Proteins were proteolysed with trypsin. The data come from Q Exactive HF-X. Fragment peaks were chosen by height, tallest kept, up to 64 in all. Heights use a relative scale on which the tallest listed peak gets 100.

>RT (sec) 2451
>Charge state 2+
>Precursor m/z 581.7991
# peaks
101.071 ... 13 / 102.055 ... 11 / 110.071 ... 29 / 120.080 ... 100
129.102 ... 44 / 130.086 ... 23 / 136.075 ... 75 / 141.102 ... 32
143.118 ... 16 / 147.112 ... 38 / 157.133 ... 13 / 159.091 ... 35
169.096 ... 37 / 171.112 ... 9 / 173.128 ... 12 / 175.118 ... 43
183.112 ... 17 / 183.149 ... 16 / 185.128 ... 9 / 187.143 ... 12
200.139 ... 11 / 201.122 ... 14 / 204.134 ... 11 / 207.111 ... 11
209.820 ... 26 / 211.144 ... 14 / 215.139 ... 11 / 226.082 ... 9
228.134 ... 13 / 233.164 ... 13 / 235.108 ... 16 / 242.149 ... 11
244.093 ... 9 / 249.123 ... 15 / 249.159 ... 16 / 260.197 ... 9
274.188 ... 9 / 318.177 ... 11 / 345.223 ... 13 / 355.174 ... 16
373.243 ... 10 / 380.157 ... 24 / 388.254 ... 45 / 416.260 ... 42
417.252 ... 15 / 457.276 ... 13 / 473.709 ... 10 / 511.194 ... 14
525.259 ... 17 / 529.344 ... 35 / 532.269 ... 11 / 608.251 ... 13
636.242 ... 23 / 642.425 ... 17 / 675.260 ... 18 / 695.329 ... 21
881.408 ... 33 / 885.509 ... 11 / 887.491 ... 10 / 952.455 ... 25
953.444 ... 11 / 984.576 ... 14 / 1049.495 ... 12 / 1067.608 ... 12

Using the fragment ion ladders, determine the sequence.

Neutral precursor mass: 1161.584 Da, from m/z 581.7991 at charge 2+.

Stepping through the y ions from the C-terminus, beginning from water plus a proton (19.018):
y1 147.112: +128.094 = K
y2 204.134: +57.022 = G
y3 318.177: +114.043 = N
y4 417.252: +99.075 = V
y5 532.269: +115.017 = D
y6 695.329: +163.060 = Y
y7 881.408: +186.079 = W
y8 952.455: +71.047 = A
y9 1049.495: +97.040 = P
The whole peptide (MH+) lies 113.10 above the last y ion, matching L/I

Spectrum assigned to IPAWYDVNGK (calc. 1161.582 Da). The mass differences alone cannot distinguish L from I.

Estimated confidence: 99%
Peak labels: y1 147.112, y2 204.134, y3 318.177, y4 417.252, y5 532.269, y6 695.329, y7 881.408, y8 952.455, y9 1049.495, y9^2 525.259, b2 211.144, y1-H2O 129.102, y1-NH3 130.086, a2 183.149, internal PAW 355.174, immonium Y 136.075, immonium W 159.091